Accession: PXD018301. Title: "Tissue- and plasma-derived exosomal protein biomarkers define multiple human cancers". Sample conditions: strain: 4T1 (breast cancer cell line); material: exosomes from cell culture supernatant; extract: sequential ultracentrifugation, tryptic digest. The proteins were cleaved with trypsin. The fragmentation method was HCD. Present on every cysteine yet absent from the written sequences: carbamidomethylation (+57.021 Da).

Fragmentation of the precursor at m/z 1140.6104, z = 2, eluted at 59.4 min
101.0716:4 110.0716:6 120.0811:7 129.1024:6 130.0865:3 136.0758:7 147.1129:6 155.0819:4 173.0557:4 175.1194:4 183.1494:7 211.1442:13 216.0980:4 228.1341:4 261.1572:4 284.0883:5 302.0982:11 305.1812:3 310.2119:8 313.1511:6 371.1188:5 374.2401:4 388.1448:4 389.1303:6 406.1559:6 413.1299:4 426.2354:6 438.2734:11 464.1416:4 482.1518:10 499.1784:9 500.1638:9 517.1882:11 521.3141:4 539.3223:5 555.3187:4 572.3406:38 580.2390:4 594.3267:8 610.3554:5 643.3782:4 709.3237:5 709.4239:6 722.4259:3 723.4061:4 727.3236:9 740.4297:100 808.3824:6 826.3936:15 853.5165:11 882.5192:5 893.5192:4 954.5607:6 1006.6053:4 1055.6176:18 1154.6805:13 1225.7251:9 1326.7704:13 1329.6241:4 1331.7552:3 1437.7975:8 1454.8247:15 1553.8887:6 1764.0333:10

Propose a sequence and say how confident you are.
{"N(deam)GESQPLVQTAVTTIPAPTNLK": 0.98}

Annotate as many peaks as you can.
y1	147.11
y3	374.24
y5	572.34
y6	643.38
y7	740.43
y8	853.52
y9	954.56
y10	1055.62
y11	1154.68
y12	1225.73
y13	1326.77
y14	1454.82
y15	1553.89
y17	1764.03
y17 2+	882.52
b2	173.06
b3	302.10
b4	389.13
b5	517.19
b7	727.32
b8	826.39
y1-H2O	129.10
y1-NH3	130.09
y5-NH3	555.32
y7-H2O	722.43
y7-NH3	723.41
y14-NH3	1437.80
b3-H2O	284.09
b4-H2O	371.12
b5-H2O	499.18
b5-NH3	500.16
b7-H2O	709.32
b8-H2O	808.38
int(PL-CO)	183.15
int(PL)	211.14
int(SQ)	216.10
int(VQ)	228.13
int(PLV)	310.21
int(SQP)	313.15
int(SQPL)	426.24
int(QPLV)	438.27
int(PLVQT)	539.32
int(PAPTNL)	594.33
int(PLVQTA)	610.36
imm. Q	101.07